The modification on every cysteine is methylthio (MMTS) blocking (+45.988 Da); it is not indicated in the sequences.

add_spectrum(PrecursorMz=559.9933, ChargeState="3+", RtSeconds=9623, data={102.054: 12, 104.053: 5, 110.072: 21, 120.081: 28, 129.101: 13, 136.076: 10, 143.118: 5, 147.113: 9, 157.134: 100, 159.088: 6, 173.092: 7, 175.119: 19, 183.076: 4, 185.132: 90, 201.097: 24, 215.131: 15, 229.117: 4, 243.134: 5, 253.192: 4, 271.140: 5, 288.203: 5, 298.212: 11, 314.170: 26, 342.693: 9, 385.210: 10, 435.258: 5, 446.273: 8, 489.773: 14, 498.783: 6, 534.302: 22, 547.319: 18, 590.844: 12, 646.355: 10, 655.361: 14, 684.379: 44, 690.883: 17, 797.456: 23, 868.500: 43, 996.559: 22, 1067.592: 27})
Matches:
1. ALLAELAQALHTSLAR	99%
Elemental formula: C74H128N22O22
Monoisotopic mass: 1676.9574 Da
Matched intensity: 68%
Neutral mass: 1676.958 Da
Order taken from the database: A1-L3, S13-A15
Annotated peaks:
- imm(E), 102.054
- imm(H), 110.072
- a2, 157.134
- y1, 175.119
- int. EL, 243.134
- int. AQA, 271.140
- b3, 298.212
- int. LAE, 314.170
- y6^2+, 342.693
- int. AELA, 385.210
- y4, 446.273
- y9-18^2+, 489.773
- y9^2+, 498.783
- y10^2+, 534.302
- y5, 547.319
- y11^2+, 590.844
- y12-18^2+, 646.355
- y12^2+, 655.361
- y6, 684.379
- y13^2+, 690.883
- y7, 797.456
- y8, 868.500
- y9, 996.559
- y10, 1067.592

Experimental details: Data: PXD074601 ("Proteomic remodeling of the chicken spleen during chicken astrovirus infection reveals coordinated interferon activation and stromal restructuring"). Sample from Gallus gallus. Experimental condition: strain: specific-pathogen-free White Leghorn; material: spleen; time: 4 days post-infection. enzyme=trypsin. Which instrument? Q Exactive.